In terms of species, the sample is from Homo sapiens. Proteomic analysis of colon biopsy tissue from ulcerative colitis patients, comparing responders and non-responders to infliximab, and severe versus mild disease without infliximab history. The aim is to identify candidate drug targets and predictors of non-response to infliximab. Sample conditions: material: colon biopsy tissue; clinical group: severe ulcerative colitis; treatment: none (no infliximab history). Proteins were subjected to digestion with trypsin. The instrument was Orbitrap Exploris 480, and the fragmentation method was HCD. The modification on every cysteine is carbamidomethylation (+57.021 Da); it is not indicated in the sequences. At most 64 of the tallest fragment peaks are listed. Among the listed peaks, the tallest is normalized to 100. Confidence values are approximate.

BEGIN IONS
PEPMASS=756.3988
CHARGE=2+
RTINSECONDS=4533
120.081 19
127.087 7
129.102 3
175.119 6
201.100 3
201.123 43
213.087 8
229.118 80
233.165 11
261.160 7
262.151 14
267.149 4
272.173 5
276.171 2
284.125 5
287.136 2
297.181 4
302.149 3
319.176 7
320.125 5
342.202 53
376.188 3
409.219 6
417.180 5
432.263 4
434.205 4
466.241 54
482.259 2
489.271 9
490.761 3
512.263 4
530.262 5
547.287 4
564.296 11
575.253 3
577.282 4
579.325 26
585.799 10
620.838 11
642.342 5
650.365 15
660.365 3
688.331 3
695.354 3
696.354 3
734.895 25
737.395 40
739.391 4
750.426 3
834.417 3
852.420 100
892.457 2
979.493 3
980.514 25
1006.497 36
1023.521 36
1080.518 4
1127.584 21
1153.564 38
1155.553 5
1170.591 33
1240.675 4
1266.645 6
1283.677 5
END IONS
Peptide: DLLFK(carb)DSAIGFSR, 0.90
Calculated mass: 1510.7780 Da; Explained intensity: 78%; Bond coverage: 11 of 12; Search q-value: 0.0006; Protein match: Lactotransferrin (LTF, P02788); Neutral mass: 1510.783 Da; Order not fixed by the main ion series: D1-L2
Assigned peaks:
| m/z | ion |
|---|---|
| 120.081 | immonium F |
| 175.119 | y(1)+ |
| 201.123 | a(2)+ |
| 229.118 | b(2)+ |
| 233.165 | internal-LF-CO |
| 261.160 | internal-LF |
| 262.151 | y(2)+ |
| 287.136 | internal-K(carb)D |
| 319.176 | internal-FK(carb) |
| 342.202 | b(3)+ |
| 409.219 | y(3)+ |
| 432.263 | internal-LFK(carb) |
| 434.205 | internal-FK(carb)D |
| 466.241 | y(4)+ |
| 489.271 | b(4)+ |
| 512.263 | y(9)++ |
| 547.287 | internal-LFK(carb)D |
| 577.282 | y(10)-NH3++ |
| 579.325 | y(5)+ |
| 585.799 | y(10)++ |
| 642.342 | y(11)++ |
| 650.365 | y(6)+ |
| 660.365 | b(5)+ |
| 737.395 | y(7)+ |
| 834.417 | y(8)-H2O+ |
| 852.420 | y(8)+ |
| 1006.497 | y(9)-NH3+ |
| 1023.521 | y(9)+ |
| 1153.564 | y(10)-NH3+ |
| 1170.591 | y(10)+ |
| 1266.645 | y(11)-NH3+ |
| 1283.677 | y(11)+ |